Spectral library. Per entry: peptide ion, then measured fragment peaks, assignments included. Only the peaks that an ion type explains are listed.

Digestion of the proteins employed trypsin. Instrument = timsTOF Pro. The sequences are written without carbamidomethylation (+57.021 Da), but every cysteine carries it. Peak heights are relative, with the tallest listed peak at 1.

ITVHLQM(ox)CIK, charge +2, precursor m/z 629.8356
346.708 = 0.04 b6²⁺
564.352 = 0.04 b5
573.294 = 0.05 y9²⁺
597.834 = 0.05 precursor-CH4SO²⁺
695.318 = 0.07 y5
744.412 = 0.05 y6-CH4SO
808.413 = 0.13 y6
945.467 = 0.02 y7
999.478 = 0.03 b8
1000.482 = 0.03 b8 isotope
1044.535 = 0.08 y8
1258.661 = 1.00 precursor
Confidence: 99%